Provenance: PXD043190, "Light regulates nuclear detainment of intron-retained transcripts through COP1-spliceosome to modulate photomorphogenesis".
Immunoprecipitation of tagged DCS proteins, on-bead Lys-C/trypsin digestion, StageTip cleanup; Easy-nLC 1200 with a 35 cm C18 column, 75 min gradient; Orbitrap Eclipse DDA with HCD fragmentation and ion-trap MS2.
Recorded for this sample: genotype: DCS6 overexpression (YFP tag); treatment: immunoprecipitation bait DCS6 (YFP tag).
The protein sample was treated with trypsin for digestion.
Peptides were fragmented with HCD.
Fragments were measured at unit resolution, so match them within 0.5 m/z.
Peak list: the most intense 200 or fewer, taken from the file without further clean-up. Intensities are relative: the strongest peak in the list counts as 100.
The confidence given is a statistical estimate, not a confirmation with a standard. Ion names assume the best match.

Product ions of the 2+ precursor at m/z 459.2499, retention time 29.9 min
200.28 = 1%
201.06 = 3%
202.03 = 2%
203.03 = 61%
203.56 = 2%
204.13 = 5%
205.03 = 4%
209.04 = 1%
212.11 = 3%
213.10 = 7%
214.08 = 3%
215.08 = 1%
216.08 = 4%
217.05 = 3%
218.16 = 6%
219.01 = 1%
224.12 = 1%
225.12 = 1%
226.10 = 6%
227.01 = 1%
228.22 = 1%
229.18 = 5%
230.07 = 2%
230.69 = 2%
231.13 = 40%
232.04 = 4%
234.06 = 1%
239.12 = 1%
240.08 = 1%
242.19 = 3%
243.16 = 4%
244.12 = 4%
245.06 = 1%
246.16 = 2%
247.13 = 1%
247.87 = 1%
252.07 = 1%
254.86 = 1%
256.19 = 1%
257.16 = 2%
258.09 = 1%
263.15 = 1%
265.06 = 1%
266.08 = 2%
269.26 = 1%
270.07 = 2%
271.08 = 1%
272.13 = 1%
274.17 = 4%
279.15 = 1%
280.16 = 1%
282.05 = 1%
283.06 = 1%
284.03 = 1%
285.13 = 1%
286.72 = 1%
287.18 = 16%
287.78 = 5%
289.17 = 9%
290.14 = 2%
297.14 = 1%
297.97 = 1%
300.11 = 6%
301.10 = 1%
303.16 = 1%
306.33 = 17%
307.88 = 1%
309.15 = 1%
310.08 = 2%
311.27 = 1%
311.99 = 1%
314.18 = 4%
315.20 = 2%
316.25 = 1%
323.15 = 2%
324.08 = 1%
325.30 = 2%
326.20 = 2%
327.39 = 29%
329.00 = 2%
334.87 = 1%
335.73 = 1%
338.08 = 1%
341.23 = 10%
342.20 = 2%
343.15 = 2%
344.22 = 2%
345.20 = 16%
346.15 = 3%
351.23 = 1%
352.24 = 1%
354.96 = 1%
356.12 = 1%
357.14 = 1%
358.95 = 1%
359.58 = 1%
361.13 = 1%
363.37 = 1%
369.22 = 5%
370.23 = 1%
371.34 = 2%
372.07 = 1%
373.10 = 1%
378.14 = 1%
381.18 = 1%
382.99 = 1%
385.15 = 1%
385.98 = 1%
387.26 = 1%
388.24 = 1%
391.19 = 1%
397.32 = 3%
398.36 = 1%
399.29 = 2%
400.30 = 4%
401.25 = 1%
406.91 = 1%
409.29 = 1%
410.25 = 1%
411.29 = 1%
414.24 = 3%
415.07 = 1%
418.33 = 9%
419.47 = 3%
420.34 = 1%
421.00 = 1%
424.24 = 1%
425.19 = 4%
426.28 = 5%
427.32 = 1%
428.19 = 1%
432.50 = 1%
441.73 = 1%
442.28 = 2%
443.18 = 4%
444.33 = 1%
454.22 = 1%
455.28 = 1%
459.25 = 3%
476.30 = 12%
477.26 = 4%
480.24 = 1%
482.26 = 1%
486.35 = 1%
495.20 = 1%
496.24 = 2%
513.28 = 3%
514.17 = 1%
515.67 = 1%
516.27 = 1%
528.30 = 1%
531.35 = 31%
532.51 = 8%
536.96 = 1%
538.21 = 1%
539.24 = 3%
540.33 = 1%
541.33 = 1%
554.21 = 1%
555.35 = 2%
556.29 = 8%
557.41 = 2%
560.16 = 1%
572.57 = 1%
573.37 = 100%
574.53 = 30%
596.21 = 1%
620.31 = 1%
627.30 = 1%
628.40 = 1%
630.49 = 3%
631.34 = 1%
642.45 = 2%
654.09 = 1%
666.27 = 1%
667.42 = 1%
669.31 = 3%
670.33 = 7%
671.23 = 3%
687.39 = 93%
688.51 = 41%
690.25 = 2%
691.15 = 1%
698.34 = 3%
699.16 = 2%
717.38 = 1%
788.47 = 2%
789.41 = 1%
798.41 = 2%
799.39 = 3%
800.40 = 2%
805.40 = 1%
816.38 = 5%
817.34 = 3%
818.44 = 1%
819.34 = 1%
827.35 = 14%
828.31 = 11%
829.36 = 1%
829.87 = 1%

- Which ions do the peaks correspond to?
  y2 +AK (218.16), y3 +A (289.17), y4 +E (418.33), y5 +L (531.35), y6 +V (630.49), y7 +G (687.39), b2 +ET (231.13), y4-H2O (400.30), y5-H2O (513.28), b2-H2O (213.10), b3-H2O (270.07), b4-H2O (369.22), a2 (203.03), b4-H2O 13C (370.23), y4-H2O 13C (401.25), y4 13C (419.47), y5-H2O 13C (514.17), y5 13C (532.51), y6 13C (631.34), y7 13C (688.51)

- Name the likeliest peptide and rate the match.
    ETGVLEAAK, 90%
  TEGVLEAAK, 5%
The peaks leave doubt about the order of one residue pair.

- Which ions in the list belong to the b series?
  b2.

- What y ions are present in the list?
  y2, y3, y4, y5, y6 and y7.

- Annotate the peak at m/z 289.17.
  That's y3 at m/z 289.17, in other words the last 3 residues (AAK), charge 1+.

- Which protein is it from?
  Myosin-14 (XI-H, F4JM19), residues 889 to 897; the same sequence is also encoded elsewhere (other genes: 4).